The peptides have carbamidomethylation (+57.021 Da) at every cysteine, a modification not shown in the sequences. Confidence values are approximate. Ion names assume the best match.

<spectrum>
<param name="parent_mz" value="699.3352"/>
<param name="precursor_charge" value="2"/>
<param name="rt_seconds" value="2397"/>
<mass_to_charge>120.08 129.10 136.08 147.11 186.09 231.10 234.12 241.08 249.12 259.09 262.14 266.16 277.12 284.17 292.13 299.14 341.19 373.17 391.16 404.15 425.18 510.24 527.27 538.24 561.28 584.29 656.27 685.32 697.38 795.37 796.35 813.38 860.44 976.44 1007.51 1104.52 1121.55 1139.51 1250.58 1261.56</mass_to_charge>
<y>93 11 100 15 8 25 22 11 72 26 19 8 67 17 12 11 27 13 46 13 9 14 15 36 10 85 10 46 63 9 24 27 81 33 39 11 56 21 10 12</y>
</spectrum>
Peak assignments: 120.08 immonium F, 129.10 y1-H2O, 136.08 immonium Y, 147.11 y1, 249.12 a2, 266.16 y2-H2O, 277.12 b2, 284.17 y2, 341.19 y3, 391.16 b3, 425.18 internal NFY, 527.27 y4, 561.28 y9²⁺, 584.29 y5, 697.38 y6, 860.44 y7, 1007.51 y8, 1104.52 y9-NH3, 1121.55 y9
Assignment: FENFYIGWGHK
Posterior probability: 99%
Modified residues: none | Theoretical neutral mass: 1396.6564 Da | Precursor error: -0.4 ppm | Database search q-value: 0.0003 | Observed mass: 1396.656 Da

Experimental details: The sample: run type: standard; material: synthetic tryptic peptide pool. Fragmentation by HCD; spectra measured on Orbitrap Fusion ETD. Origin: chemical peptide synthesis.